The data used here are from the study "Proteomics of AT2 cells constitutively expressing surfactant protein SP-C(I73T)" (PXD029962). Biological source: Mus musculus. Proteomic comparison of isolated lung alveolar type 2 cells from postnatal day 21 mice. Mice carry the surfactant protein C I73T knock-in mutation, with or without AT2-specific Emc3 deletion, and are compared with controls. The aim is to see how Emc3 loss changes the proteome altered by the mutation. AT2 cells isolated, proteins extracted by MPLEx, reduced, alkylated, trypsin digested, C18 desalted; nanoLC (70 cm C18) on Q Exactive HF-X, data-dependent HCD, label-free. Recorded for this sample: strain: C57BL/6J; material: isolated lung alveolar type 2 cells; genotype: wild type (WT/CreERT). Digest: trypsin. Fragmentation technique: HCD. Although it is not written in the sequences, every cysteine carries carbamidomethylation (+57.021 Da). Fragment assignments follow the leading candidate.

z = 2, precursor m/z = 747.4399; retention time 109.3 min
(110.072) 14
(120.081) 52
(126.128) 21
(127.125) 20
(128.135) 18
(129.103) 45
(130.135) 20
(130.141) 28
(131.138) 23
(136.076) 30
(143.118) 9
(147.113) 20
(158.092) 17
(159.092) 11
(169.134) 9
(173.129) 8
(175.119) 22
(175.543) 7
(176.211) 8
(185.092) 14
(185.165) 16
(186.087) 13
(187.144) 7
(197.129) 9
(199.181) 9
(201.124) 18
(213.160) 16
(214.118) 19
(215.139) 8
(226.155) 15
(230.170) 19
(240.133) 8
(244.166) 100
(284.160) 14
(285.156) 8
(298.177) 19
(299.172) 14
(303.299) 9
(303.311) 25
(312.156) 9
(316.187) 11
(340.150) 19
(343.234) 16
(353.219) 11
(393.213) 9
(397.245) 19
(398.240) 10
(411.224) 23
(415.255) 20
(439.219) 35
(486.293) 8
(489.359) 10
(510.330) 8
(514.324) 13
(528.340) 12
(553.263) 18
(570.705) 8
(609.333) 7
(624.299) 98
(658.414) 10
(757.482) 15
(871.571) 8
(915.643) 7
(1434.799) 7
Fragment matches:
147.113	y1 +K
244.166	y2 +P
343.234	y3 +V
658.414	y6 +TTL
757.482	y7 +V
340.150	b3 +Q(-nh3)DL
439.219	b4 +V
553.263	b5 +N
624.299	b6 +A
129.103	y1-H2O
226.155	y2-H2O
312.156	a3
411.224	a4
285.156	int. VNA
298.177	int. TTL-H2O
299.172	int. NAI
316.187	int. TTL
398.240	int. LVNA
415.255	int. IVTT
Matches:
1) Q(-nh3)DLVNAIVTTLVPK - 0.20
2) QDLVN(-nh3)AIVTTLVPK - 0.15
The peaks do not settle the modification site.